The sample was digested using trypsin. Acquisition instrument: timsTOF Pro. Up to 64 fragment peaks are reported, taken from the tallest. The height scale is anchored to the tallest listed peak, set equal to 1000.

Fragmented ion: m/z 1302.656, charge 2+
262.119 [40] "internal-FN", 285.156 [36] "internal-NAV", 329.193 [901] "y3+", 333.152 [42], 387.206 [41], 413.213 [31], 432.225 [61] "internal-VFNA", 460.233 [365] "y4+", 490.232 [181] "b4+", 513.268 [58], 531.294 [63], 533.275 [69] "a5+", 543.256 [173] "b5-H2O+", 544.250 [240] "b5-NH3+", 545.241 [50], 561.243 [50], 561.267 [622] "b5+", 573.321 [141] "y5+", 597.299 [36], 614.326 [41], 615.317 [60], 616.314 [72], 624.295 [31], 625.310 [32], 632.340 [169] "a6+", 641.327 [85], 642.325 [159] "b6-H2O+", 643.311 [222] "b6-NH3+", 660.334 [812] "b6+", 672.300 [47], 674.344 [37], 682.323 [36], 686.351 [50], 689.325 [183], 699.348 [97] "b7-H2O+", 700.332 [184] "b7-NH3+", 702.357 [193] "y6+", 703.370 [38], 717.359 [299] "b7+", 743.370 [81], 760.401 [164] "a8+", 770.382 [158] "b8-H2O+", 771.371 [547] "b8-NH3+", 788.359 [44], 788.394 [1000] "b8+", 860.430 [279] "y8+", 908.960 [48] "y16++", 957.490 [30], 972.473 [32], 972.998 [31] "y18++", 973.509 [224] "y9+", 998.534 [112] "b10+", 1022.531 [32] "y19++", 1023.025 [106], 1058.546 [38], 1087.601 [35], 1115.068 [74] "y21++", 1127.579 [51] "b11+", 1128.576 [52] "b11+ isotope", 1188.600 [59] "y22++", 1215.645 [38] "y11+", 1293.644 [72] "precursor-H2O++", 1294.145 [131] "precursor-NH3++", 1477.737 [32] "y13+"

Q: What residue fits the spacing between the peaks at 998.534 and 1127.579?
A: A gap of 129.045 fits glutamate (E), residue mass 129.043.

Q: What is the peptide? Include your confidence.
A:
1. EVFNAVGAPIEFDELLASELMPGR	99%

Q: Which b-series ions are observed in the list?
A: b4, b5, b6, b7, b8, b10 and b11.

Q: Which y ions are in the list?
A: y3, y4, y5, y6, y8, y9, y11, y13, y16, y18, y19, y21 and y22.

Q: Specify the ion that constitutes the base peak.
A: At m/z 788.394: b8+, corresponding to the first 8 residues (EVFNAVGA), charge 1+.

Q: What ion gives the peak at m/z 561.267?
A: At m/z 561.267 the ion is b5+, which denotes the first 5 residues (EVFNA), charge 1+.